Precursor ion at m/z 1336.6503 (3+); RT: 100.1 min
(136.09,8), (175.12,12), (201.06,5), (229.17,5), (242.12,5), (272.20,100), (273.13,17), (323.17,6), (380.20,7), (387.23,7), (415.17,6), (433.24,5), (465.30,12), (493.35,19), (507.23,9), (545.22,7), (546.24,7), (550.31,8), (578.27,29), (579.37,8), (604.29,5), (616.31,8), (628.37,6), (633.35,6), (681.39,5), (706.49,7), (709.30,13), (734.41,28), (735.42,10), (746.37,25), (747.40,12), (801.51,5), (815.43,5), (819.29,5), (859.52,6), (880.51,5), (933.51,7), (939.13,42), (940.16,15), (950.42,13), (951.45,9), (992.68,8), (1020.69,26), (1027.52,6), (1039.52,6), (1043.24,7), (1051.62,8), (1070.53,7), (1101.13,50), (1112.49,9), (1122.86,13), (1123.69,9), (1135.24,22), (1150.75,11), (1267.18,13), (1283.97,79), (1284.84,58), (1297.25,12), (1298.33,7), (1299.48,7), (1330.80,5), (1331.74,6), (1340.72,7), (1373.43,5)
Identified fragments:
  136.09 imm. Y
  175.12 y1+
  201.06 a2+
  229.17 b2+
  272.20 y2+
  387.23 y3+
  507.23 b4+
  550.31 a5+
  578.27 b5+
  579.37 b5+ 13C
  681.39 a6+
  709.30 b6+
  746.37 y6+
  747.40 y6+ 13C
  801.51 y14++
  859.52 y7+
  950.42 b9+
  951.45 b9+ 13C
  992.68 y18++
  1122.86 y20++
  1150.75 y9+
  1283.97 y23++
  1330.80 parent-H2O+++
  1373.43 b27++
Possible sequences:
  DLYDAMPGSPPQGLPPQPYPIATHGGSIQYIPFDDPR, 0.90
Molecular formula: C183H267N45O55S
Theoretical neutral mass: 4006.9200 Da
Precursor error: +2.3 ppm
Matched intensity: 44%
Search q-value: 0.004
Source protein: Junctional cadherin 5-associated protein (Jcad, Q5DTX6)
Position in protein: 397-433
Taxon: Mus musculus
Neutral mass: 4006.929 Da

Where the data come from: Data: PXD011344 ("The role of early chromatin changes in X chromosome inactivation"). Sample species: Mus musculus. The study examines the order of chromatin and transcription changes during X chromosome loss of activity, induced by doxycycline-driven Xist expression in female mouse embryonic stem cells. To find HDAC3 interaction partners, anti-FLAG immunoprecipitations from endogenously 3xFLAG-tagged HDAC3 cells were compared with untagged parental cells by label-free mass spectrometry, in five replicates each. The sample: strain: TX1072 female embryonic stem cell line or derived clone; material: embryonic stem cell nuclear extract; extract: anti-FLAG immunoprecipitation, on-bead digest. Enzymatic digestion was performed using trypsin. Setup: Orbitrap Fusion, HCD. Fragment masses are of low resolution, good to about 0.5 m/z.